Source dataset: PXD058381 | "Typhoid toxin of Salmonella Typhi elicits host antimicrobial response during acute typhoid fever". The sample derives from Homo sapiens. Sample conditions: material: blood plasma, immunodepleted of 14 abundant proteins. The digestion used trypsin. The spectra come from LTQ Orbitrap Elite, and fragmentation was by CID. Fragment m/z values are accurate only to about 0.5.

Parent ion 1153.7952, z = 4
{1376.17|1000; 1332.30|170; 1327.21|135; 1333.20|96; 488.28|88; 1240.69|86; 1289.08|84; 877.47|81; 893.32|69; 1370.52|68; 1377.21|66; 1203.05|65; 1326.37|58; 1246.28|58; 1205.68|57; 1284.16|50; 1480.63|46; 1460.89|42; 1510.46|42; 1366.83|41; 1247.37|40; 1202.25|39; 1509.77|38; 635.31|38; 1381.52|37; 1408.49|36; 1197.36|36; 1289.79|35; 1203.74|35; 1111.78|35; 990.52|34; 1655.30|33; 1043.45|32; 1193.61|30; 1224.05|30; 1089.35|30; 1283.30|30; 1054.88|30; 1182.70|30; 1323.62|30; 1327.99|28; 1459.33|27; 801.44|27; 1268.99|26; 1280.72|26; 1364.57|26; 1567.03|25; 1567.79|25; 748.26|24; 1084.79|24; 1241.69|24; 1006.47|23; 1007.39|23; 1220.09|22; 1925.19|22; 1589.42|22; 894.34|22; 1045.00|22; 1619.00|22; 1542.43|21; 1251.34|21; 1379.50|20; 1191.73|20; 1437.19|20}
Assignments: 488.28 -> y4 | 635.31 -> y5 +M[Oxidation] | 893.32 -> y7 +EE | 1006.47 -> y8 +I | 1480.63 -> y12 | 1323.62 -> y22++ | 1043.45 -> b9 | 1202.25 -> b22++ | 1567.03 -> b28++ | 1240.69 -> b33+++ | 1925.19 -> b34++ +E | 894.34 -> y7 iso1
Best match: LEPGKEYLIMGLDGATYDLEGHPQYLLDSNSWIEEM[Oxidation]PSER
ID confidence: 0.85
Modified residues: oxidation on M36 | Elemental formula: C204H307N49O69S2 | Theoretical neutral mass: 4611.1462 Da | Measured neutral mass: 4611.152 Da